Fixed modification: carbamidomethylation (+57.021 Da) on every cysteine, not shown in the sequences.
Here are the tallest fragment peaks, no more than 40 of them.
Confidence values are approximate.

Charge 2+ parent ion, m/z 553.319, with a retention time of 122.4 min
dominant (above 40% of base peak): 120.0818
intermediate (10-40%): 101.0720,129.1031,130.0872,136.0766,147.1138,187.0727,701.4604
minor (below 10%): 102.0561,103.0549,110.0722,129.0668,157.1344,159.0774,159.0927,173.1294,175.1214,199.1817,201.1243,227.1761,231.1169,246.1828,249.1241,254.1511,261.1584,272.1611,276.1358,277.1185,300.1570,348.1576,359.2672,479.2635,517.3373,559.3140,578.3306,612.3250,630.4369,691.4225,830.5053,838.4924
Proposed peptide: GAFEALSALVK
ID confidence: 0.99
Other contenders: none in contention
Modifications: none; Molecular formula: C51H84N12O15; Calculated mass: 1104.6179 Da; Intensity explained: 70%; Backbone bonds with an ion: 7 of 10; Observed mass: 1104.623 Da; Residues the ladder does not order: G1-A2, A5-L6, S7-A8
Peaks accounted for: [(101.0720, "a2"), (102.0561, "Imm-E"), (120.0818, "Imm-F"), (129.0668, "b2"), (129.1031, "y1-H2O"), (130.0872, "y1-NH3"), (147.1138, "y1"), (159.0774, "int SA"), (173.1294, "int LS-CO"), (201.1243, "int LS"), (246.1828, "y2"), (249.1241, "int FE-CO"), (254.1511, "int ALS-H2O"), (272.1611, "int ALS"), (276.1358, "b3"), (277.1185, "int FE"), (348.1576, "int AFE"), (359.2672, "y3"), (517.3373, "y5"), (701.4604, "y7"), (830.5053, "y8")]

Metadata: Taxon: Candida albicans. Sample details: material: isolated mitochondria; extract: FASP trypsin digest. Enzymatic digestion was performed using trypsin. Data were collected with HCD fragmentation on LTQ Orbitrap Elite.